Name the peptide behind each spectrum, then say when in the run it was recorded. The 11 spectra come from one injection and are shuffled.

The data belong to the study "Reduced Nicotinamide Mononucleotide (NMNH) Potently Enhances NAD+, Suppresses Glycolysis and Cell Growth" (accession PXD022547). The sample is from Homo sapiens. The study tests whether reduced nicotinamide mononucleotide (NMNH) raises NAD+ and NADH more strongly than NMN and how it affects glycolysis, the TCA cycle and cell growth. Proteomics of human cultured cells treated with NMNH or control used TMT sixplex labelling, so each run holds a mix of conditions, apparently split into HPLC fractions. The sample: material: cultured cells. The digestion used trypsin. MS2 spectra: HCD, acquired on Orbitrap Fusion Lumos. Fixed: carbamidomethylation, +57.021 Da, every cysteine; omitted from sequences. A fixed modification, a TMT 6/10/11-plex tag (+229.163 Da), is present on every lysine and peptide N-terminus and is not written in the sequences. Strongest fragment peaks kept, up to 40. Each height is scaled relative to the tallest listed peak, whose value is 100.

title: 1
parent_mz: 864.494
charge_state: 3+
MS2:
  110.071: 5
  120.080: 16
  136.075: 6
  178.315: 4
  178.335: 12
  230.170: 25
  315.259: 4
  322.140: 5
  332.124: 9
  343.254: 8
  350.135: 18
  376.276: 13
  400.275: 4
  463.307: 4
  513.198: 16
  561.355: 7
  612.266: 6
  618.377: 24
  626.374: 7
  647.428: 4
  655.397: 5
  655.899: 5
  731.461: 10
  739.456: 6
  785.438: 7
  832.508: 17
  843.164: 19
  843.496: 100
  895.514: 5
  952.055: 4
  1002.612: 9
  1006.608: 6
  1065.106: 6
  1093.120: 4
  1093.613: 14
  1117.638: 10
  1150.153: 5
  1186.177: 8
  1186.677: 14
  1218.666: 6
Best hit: LGPEIPLAM[+15.9949]DRFPYVALSK
ID confidence: high
Explained peaks:
376.28 y1
463.31 y2
647.43 y4
1006.61 y7
655.40 y9^2
343.25 b1
400.28 b2
626.37 b4
739.46 b5
1002.61 b8-18
315.26 a1
843.16 prec-64^3
120.08 imm(F)
136.08 imm(Y)
230.17 cleaved tag
655.90 y9^2 iso1
Elution time: 87.1 minutes

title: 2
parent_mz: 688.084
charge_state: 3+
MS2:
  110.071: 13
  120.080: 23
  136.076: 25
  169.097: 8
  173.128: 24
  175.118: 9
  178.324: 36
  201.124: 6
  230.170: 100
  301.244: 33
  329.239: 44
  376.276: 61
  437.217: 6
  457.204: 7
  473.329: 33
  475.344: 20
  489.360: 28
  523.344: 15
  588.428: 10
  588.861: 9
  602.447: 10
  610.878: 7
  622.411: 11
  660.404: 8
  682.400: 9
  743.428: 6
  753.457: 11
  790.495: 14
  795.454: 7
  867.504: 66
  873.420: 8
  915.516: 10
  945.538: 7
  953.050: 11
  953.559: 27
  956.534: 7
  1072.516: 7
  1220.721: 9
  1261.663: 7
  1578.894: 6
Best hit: VPMSVVNFEKPK
ID confidence: high
Explained peaks:
376.28 y1
473.33 y2
1220.72 y6
610.88 y6^2
660.40 y7^2
753.46 y9^2
867.50 y11^2
329.24 b1
743.43 b5
956.53 b7
795.45 b10^2
301.24 a1
682.40 prec-17^3
120.08 imm(F)
230.17 cleaved tag
Elution time: 63.7 minutes

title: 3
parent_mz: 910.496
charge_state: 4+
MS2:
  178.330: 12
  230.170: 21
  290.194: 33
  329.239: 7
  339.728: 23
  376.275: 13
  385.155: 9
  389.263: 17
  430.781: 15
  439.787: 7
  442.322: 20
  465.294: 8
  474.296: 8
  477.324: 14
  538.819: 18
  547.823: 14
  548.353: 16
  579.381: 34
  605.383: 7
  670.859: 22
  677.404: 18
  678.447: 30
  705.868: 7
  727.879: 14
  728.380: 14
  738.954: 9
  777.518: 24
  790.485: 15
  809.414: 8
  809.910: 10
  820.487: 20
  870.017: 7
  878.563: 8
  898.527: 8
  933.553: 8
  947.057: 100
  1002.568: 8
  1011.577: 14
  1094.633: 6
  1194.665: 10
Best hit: VIHVVTSEMDNYEPGVYTEKVLEATK
ID confidence: high
Explained peaks:
376.28 y1
477.32 y2
677.40 y4
790.49 y5
738.95 y9^2
820.49 y10^2
870.02 y11^2
898.53 y12^2
947.06 y13^2
1011.58 y14^2
329.24 b1
442.32 b2
579.38 b3
290.19 b3^2
678.45 b4
339.73 b4^2
777.52 b5
389.26 b5^2
878.56 b6
439.79 b6^2
1094.63 b8
547.82 b8^2
670.86 b10^2
727.88 b11^2
809.41 b12^2
1002.57 y14-18^2
430.78 b6-18^2
474.30 b7-18^2
538.82 b8-18^2
230.17 cleaved tag
728.38 b11^2 iso1
809.91 b12^2 iso1
Elution time: 82.6 minutes

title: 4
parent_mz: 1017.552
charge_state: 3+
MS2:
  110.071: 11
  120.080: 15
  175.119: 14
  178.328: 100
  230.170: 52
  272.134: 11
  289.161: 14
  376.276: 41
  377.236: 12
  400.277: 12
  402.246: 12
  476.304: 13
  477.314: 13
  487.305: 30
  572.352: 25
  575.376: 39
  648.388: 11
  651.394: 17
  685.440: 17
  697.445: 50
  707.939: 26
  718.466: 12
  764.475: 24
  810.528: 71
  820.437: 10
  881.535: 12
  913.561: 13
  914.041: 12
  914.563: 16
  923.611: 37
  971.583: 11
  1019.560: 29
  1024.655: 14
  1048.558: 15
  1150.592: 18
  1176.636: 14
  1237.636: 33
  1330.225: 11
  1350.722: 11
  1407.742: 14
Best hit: AVSPLLLTTTNSSEGLSMGNYIGLINR
ID confidence: high
Explained peaks:
175.12 y1
289.16 y2
402.25 y3
572.35 y5
685.44 y6
1019.56 y9
1150.59 y10
1237.64 y11
1350.72 y12
1407.74 y13
400.28 b2
487.31 b3
697.45 b5
810.53 b6
923.61 b7
1024.66 b8
272.13 y2-17
230.17 cleaved tag
Elution time: 103.5 minutes

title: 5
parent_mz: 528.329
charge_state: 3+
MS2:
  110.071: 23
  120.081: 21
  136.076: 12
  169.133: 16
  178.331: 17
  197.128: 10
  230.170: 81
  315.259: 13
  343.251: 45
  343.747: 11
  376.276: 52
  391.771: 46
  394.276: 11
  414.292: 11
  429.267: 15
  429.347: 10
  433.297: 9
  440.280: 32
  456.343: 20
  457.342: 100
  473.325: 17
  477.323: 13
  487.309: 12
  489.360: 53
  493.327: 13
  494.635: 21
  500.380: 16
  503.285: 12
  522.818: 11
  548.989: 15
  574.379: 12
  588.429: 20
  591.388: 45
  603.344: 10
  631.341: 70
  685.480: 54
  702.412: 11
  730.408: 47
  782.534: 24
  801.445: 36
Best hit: WSQVAPPVLK
ID confidence: high
Explained peaks:
376.28 y1
489.36 y2
588.43 y3
685.48 y4
782.53 y5
391.77 y5^2
503.29 b2
631.34 b3
730.41 b4
801.45 b5
603.34 a3
702.41 a4
169.13 internal PV-28
197.13 internal PV
230.17 cleaved tag
Elution time: 67.5 minutes

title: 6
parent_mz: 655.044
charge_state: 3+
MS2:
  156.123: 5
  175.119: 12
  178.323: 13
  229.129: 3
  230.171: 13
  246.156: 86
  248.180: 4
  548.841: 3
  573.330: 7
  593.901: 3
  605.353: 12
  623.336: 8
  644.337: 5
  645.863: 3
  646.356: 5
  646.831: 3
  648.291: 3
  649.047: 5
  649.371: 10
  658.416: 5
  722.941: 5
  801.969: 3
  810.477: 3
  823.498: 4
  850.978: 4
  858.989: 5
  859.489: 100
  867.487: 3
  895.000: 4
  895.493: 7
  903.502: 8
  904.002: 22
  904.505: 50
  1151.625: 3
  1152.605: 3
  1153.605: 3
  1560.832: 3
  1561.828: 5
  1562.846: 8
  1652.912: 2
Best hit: NKKQEESADAR
ID confidence: high
Explained peaks:
175.12 y1
246.16 y2
648.29 y6
593.90 b4^2
658.42 b5^2
722.94 b6^2
801.97 b8^2
859.49 b9^2
895.00 b10^2
229.13 y2-17
850.98 b9-17^2
649.05 prec-18^3
649.37 prec-17^3
230.17 cleaved tag
Elution time: 19.2 minutes

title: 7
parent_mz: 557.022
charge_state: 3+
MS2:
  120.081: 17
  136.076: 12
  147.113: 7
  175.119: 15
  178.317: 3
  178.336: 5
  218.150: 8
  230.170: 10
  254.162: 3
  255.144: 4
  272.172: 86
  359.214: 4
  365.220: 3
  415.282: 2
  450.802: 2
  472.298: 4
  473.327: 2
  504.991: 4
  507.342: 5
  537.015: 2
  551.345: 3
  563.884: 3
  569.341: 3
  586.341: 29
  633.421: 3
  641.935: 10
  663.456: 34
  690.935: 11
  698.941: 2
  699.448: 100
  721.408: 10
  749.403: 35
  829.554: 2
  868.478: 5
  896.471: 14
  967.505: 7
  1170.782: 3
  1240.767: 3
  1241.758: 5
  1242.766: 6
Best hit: KLEALIRDPR
ID confidence: high
Explained peaks:
175.12 y1
272.17 y2
829.55 b3
415.28 b3^2
450.80 b4^2
507.34 b5^2
563.88 b6^2
641.94 b7^2
699.45 b8^2
254.16 y2-18
255.14 y2-17
633.42 b7-17^2
690.94 b8-17^2
551.35 prec-17^3
230.17 cleaved tag
Elution time: 42.6 minutes

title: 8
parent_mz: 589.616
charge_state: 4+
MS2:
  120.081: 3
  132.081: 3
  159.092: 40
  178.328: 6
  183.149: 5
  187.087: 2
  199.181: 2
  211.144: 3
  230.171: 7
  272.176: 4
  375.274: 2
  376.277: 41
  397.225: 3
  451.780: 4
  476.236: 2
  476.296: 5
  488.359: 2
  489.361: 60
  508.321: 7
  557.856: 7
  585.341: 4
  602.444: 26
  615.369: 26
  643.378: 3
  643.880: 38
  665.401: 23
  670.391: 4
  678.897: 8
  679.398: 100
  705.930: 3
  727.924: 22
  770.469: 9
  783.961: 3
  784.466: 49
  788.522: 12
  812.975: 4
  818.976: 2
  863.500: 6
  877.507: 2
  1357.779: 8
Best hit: WKELVDGAPLWLLK
ID confidence: high
Explained peaks:
376.28 y1
489.36 y2
602.44 y3
788.52 y4
451.78 b3^2
508.32 b4^2
557.86 b5^2
615.37 b6^2
643.88 b7^2
1357.78 b8
679.40 b8^2
727.92 b9^2
784.47 b10^2
877.51 b11^2
670.39 b8-18^2
183.15 internal PL-28
211.14 internal PL
397.23 internal PLW
159.09 imm(W)
230.17 cleaved tag
Elution time: 101.4 minutes

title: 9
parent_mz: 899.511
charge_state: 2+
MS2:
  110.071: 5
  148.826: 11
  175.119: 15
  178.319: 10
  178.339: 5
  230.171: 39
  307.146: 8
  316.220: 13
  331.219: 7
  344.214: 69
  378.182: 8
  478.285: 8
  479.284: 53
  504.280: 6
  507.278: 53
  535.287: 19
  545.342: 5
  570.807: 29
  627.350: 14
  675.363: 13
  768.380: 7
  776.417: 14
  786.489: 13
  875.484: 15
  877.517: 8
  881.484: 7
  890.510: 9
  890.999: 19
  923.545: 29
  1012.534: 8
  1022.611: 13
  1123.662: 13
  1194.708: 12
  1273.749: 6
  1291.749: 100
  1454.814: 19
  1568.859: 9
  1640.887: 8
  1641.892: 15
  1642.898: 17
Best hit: NYPATVHGALLSGLR
ID confidence: high
Explained peaks:
175.12 y1
545.34 y5
786.49 y8
923.55 y9
1022.61 y10
1123.66 y11
1194.71 y12
1291.75 y13
1454.81 y14
344.21 b1
507.28 b2
675.36 b4
776.42 b5
875.48 b6
1012.53 b7
535.29 b8^2
570.81 b9^2
627.35 b10^2
1273.75 y13-18
316.22 a1
479.28 a2
890.51 prec-18^2
891.00 prec-17^2
110.07 imm(H)
230.17 cleaved tag
Elution time: 50.5 minutes

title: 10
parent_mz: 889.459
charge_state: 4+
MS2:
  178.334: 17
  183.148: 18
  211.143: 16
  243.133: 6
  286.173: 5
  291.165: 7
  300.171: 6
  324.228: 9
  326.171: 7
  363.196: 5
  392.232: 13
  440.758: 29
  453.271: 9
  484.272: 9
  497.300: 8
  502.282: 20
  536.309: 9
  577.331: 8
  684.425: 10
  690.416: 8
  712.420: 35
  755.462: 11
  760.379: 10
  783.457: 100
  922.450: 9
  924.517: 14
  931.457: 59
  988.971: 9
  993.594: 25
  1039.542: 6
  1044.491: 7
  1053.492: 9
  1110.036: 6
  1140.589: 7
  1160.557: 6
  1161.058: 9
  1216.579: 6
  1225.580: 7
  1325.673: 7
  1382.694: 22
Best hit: GQSPLAPLLETLEDPSASHGGQTDAYLTLTSR
ID confidence: high
Explained peaks:
363.20 y3
577.33 y5
690.42 y6
924.52 y8
1039.54 y9
1140.59 y10
1325.67 y12
1382.69 y13
760.38 y14^2
931.46 y18^2
988.97 y19^2
1053.49 y20^2
1110.04 y21^2
1160.56 y22^2
502.28 b3
712.42 b5
783.46 b6
993.59 b8
922.45 y18-18^2
1044.49 y20-18^2
484.27 b3-18
684.43 a5
755.46 a6
183.15 internal PL-28
211.14 internal PL
243.13 internal LE
324.23 internal PLL
453.27 internal PLLE
1161.06 y22^2 iso1
Elution time: 98.9 minutes

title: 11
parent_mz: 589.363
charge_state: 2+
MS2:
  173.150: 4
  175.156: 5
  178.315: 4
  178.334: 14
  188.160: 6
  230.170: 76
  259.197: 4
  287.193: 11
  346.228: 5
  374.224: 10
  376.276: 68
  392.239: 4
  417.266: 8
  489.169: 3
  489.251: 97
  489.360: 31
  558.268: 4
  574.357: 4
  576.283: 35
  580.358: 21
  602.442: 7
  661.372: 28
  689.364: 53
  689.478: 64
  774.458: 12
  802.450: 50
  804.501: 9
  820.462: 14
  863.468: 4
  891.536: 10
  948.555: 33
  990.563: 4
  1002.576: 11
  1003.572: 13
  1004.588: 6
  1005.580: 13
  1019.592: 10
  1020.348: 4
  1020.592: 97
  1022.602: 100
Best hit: GSDSLIK
ID confidence: high
Explained peaks:
376.28 y1
489.36 y2
602.44 y3
689.48 y4
804.50 y5
891.54 y6
287.19 b1
374.22 b2
489.25 b3
576.28 b4
689.36 b5
802.45 b6
558.27 b4-18
259.20 a1
346.23 a2
661.37 a5
774.46 a6
580.36 prec-18^2
230.17 cleaved tag
Elution time: 36.7 minutes